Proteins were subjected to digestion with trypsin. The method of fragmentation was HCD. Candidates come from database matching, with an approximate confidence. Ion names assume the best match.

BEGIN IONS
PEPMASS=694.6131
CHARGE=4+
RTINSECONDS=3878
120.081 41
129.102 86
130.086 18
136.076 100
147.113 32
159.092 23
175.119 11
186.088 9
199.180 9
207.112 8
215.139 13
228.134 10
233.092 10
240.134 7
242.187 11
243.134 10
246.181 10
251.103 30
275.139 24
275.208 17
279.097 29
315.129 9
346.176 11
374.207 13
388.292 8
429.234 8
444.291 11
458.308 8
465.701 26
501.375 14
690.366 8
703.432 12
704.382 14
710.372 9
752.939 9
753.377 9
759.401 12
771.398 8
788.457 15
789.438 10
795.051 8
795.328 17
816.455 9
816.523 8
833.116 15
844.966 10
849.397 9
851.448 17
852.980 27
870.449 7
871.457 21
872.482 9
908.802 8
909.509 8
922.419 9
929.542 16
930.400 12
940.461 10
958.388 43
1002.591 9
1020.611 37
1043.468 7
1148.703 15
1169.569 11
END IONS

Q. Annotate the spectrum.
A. 147.113: y_1; 275.208: y_2; 388.292: y_3; 501.375: y_4; 703.432: y_6; 816.523: y_7; 1020.611: y_9; 1148.703: y_10; 752.939: y_13++; 788.457: y_14++; 852.980: y_15++; 833.116: y_22+++; 871.457: y_23+++; 279.097: b_2; 795.328: b_7; 958.388: b_8; 129.102: y_1-H2O; 130.086: y_1-NH3; 1002.591: y_9-H2O; 251.103: a_2; 930.400: a_8; 186.088: int. AN; 215.139: int. IE-CO; 242.187: int. LK; 243.134: int. IE; 315.129: int. EAN; 429.234: int. LSDL; 120.081: immonium F; 136.076: immonium Y

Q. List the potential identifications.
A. YDTDRSGYIEANELKGFLSDLLKK
Match confidence: firm

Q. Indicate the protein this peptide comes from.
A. Calretinin (CALB2, P22676), residues 119 to 142.

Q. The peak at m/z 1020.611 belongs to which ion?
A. Ion y_9 is the peak at m/z 1020.611: the last 9 residues (GFLSDLLKK), charge 1+.

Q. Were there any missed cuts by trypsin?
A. 3 skipped, after R5, K15 and K23.